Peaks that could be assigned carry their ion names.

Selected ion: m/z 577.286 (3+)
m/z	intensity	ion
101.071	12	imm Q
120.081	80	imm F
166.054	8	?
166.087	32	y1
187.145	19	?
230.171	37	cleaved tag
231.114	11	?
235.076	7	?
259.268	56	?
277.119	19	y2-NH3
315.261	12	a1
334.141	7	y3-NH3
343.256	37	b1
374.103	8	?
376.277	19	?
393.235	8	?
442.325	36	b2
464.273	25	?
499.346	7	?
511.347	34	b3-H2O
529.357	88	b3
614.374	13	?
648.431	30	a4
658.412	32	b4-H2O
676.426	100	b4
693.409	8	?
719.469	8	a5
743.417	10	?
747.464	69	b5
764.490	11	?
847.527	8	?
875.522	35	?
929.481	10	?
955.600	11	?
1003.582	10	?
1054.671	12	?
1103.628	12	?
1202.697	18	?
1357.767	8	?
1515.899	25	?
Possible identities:
1. (+229.16)-LVSFAEQNM(+15.99)GGGQF 0.85
Modified residues: a TMT 6/10/11-plex tag on the N-terminus and oxidation on M9 | Chemical formula: C73[13C]4H117N18[15N]O24S | Monoisotopic mass: 1728.8344 Da | Bonds covered: 6 of 13 | Order not fixed by the main ion series: E6-Q13

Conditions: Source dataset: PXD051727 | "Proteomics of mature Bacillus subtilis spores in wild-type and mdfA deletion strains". The sample derives from Bacillus subtilis PY79. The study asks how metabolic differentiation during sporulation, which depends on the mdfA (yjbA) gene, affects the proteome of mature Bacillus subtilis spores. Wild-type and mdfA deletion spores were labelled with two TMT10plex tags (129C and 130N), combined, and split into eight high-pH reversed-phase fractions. Sample conditions: strain: PY79; material: mature spores; extract: high pH reversed-phase peptide fraction; fraction: 4. Enzyme used for proteolysis: trypsin. Acquired on Orbitrap Fusion.